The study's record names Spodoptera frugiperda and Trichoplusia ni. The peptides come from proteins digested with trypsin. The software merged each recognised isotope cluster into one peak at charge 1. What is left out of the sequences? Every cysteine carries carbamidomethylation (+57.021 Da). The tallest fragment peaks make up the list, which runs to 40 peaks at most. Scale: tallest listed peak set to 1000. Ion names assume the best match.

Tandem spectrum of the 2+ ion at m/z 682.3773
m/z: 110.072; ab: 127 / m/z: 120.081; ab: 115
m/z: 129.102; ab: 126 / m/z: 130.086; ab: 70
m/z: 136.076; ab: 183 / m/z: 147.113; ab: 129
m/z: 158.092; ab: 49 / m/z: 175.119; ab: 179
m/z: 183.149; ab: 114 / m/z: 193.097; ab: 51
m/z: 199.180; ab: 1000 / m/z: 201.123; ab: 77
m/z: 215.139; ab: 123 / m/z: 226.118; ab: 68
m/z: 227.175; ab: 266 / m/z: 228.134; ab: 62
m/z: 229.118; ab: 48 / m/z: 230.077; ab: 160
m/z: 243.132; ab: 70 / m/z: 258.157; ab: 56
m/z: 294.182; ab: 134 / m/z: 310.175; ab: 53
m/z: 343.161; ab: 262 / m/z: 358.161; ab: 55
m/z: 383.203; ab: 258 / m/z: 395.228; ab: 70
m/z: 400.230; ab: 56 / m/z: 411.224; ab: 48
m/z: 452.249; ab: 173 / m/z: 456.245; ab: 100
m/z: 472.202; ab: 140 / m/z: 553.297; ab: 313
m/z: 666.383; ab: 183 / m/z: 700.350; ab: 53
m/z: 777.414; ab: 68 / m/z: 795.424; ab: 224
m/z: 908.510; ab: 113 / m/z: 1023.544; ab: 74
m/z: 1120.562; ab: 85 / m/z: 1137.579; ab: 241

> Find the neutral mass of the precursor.
The calculation (m/z − 1.00728) × 2 returns 1362.740 Da.

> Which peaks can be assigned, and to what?
120.081 -> F immonium | 129.102 -> y_1-H2O+ | 130.086 -> y_1-NH3+ | 147.113 -> y_1+ | 199.180 -> a_2+ | 201.123 -> internal-DI-CO | 215.139 -> internal-IT | 227.175 -> b_2+ | 228.134 -> internal-IN | 229.118 -> internal-DI | 230.077 -> internal-ND | 243.132 -> internal-IE | 294.182 -> y_2+ | 343.161 -> internal-IND | 358.161 -> internal-DIE | 395.228 -> y_3+ | 452.249 -> y_4+ | 456.245 -> b_4+ | 472.202 -> internal-NDIE | 553.297 -> y_5+ | 666.383 -> y_6+ | 777.414 -> y_7-H2O+ | 795.424 -> y_7+ | 908.510 -> y_8+ | 1023.544 -> y_9+ | 1137.579 -> y_10+

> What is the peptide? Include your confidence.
{"IINDIEITGTFK": "high, 99%"}